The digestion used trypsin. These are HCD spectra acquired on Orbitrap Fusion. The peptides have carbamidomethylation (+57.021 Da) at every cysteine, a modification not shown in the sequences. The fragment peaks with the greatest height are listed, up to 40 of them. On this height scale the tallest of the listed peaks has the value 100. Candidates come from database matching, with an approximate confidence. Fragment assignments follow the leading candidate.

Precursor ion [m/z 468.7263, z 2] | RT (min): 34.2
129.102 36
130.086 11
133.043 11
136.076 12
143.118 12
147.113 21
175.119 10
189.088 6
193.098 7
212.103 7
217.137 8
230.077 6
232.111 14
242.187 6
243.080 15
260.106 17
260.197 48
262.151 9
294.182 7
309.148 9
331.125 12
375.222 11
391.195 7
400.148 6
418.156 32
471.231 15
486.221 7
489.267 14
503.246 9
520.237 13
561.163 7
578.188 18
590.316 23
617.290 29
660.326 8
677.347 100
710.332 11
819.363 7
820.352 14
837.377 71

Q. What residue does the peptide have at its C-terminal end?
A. Lysine, i.e. K.

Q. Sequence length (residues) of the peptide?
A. Number of residues: 8.

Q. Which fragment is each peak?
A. 129.102: y1-18; 130.086: y1-17; 133.043: imm C(cam); 147.113: y1; 189.088: internal ST; 230.077: internal ND; 232.111: a2; 242.187: y2-18; 260.106: b2; 260.197: y2; 331.125: internal TND; 375.222: y3; 418.156: internal STND; 489.267: y4; 590.316: y5; 660.326: y6-17; 677.347: y6; 819.363: y7-18; 820.352: y7-17; 837.377: y7

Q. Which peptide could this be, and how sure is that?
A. VCSTNDLK [very strong, 99%]

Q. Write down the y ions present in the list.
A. y1, y2, y3, y4, y5, y6 and y7.